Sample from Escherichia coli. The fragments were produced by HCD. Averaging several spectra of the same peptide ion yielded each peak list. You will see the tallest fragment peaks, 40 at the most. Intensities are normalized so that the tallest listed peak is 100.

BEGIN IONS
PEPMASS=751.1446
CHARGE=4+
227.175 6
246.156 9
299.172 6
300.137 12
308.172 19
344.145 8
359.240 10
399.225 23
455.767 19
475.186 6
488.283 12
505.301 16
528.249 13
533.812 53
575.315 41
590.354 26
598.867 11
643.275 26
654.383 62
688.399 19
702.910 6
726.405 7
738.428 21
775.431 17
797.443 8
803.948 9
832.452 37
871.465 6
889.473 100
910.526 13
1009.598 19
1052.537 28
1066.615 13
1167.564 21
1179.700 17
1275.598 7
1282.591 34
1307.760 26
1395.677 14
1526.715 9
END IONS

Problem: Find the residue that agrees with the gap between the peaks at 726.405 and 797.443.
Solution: The interval measures 71.038 and matches alanine (A), residue mass 71.037.

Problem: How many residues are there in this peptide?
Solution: It has 29 residues.

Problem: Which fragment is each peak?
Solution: 889.473 = y9; 654.383 = b13++; 533.812 = b11++; 575.315 = y5; 832.452 = y8; 1282.591 = y12; 1052.537 = y10; 643.275 = internal PAMLDD; 590.354 = b12++; 1307.760 = b13; 399.225 = b8++; 1167.564 = y11; 738.428 = b15++; 455.767 = b9++; 308.172 = b3; 688.399 = y6; 1009.598 = b10; 1179.700 = b12; 775.431 = y7; 505.301 = b10++; 1395.677 = y13; 528.249 = internal PAMLD; 910.526 = b9; 1066.615 = b11; 488.283 = y4; 300.137 = internal PAM; 359.240 = y3; 803.948 = b16++; 246.156 = y2; 1526.715 = y14; 344.145 = internal LDD; 797.443 = b8; 726.405 = b7; 475.186 = internal MLDD; 702.910 = b14++; 871.465 = y9-H2O; 299.172 = internal GLQ

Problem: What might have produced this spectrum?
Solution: GHLPAHIALVGLQPAMLDDYGGSLSELAR, 0.99

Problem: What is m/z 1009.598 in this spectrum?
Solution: The peak at m/z 1009.598 belongs to b10, i.e. the first 10 residues (GHLPAHIALV), charge 1+.

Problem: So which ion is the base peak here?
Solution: The peak at m/z 889.473 belongs to y9, i.e. the last 9 residues (GGSLSELAR), charge 1+.

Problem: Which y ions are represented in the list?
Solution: y2, y3, y4, y5, y6, y7, y8, y9, y10, y11, y12, y13 and y14.